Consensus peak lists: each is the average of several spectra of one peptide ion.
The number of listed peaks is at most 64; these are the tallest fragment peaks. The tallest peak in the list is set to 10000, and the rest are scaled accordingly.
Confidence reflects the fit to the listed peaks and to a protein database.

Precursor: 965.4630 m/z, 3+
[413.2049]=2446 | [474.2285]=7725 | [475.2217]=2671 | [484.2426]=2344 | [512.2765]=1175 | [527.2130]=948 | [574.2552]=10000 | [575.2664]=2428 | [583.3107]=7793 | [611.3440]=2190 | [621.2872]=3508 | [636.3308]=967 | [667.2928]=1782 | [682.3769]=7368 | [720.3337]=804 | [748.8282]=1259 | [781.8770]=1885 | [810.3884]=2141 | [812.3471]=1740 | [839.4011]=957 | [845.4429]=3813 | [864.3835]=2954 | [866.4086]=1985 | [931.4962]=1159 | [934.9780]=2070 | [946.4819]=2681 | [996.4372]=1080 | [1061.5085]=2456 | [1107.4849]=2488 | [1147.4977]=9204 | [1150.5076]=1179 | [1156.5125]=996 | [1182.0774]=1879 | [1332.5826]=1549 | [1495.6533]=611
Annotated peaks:
y4 474.2285
y5 621.2872
y7 864.3835
y10 1147.4977
y10++ 574.2552
y13 1332.5826
y14 1495.6533
y15++ 812.3471
y21++ 1156.5125
b6 413.2049
b7 484.2426
b8 583.3107
b9 682.3769
b10 845.4429
b11 946.4819
b12 1061.5085
int(PGEGW) 527.2130
Sequence: AAGAAAAVVYTDPLQYGGAPGEGWFPDSR
Posterior probability: 0.99
Modifications: none; Share of listed intensity explained: 69%; Order not shown by the fragments: A1-A6, P13-L14, G17-A19, P20-E22, G23-W24, P26-R29

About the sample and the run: The sample under study is from Zea mays. These are CID spectra.